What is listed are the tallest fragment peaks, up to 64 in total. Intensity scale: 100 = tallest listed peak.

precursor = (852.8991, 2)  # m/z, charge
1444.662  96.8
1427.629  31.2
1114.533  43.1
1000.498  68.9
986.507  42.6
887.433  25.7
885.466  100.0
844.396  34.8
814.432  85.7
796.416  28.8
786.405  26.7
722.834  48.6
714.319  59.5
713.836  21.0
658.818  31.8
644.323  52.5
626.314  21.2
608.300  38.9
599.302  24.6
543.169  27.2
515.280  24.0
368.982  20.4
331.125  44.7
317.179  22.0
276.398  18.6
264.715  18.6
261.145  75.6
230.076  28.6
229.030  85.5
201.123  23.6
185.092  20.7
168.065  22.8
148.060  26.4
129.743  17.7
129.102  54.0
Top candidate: KTSPTEGLADNTNDLE, probability 99%
Mods: none
Chemical formula: C69H113N19O31
Bond coverage: 10 of 15
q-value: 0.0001
From protein: Plasma membrane calcium-transporting ATPase 3 (ATP2B3, Q16720)
Measured neutral mass: 1703.784 Da
Residues whose order the peaks leave open: K1-S3, P4-T5, G7-L8, N13-D14
Peaks accounted for: y1+ 148.06; SP internal 185.09; DN internal 230.08; y2+ 261.15; b3+ 317.18; DNT internal 331.13; b5+ 515.28; b12-H2O++ 599.30; b12++ 608.30; b6-H2O+ 626.31; b6+ 644.32; b14-H2O++ 713.84; b14-NH3++ 714.32; b14++ 722.83; b8-H2O+ 796.42; b8+ 814.43; precursor-NH3++ 844.40; b9+ 885.47; b10+ 1000.50; b11+ 1114.53; b14-NH3+ 1427.63; b14+ 1444.66

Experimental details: Source organism: Homo sapiens. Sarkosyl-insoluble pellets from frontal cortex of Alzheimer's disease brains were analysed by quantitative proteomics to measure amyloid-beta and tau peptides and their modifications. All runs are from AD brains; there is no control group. Sample conditions: material: frontal cortex; clinical group: Alzheimer's disease. Enzymatic digestion was performed using Lys-N. The measurements used Orbitrap Eclipse as the mass spectrometer and HCD for fragmentation.